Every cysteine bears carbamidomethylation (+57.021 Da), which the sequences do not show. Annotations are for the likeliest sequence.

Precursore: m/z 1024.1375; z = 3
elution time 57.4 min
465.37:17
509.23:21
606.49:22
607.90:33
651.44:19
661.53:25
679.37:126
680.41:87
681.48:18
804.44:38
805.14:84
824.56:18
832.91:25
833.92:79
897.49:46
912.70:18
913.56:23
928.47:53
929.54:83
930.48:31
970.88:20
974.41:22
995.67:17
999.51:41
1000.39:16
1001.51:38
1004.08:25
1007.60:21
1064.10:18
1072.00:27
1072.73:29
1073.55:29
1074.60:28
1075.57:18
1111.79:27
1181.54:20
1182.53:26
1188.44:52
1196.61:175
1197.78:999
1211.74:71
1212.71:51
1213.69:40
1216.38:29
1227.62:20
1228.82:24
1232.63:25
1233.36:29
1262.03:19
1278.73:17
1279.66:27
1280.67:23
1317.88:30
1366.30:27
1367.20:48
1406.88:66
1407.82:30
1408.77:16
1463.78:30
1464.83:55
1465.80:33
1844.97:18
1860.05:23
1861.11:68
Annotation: y13 at 1211.74 | y13^2 at 606.49 | y17^2 at 804.44 | y18^2 +G at 832.91 | y25^2 at 1196.61 | b8 at 679.37 | b14 at 1278.73 | b15 +Q at 1406.88 | b16 +G at 1463.78 | b20 at 1860.05 | b22^2 +PG at 1007.60 | b23^2 +E at 1072.00 | b8-H2O at 661.53 | b11-NH3 at 929.54 | y13 isotope at 1212.71 | b15 isotope at 1407.82
Hits:
1) GLPGP[Oxidation]P[Oxidation]GAP[Oxidation]GPQGFQGPP[Oxidation]GEPGEPGGSGPM[Oxidation]GPR | 0.20
2) GLPGP[Oxidation]P[Oxidation]GAP[Oxidation]GPQGFQGPP[Oxidation]GEPGEPGGSGPMGP[Oxidation]R | 0.15
Neutral mass: 3069.391 Da

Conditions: The biological material was derived from Mus musculus. Conditions of this sample: strain: C57BL/6J; material: soleus muscle; treatment: hypergravity. Digestion enzyme: trypsin. MS/MS acquired on LTQ Orbitrap Elite. Fragment m/z values are accurate only to about 0.5.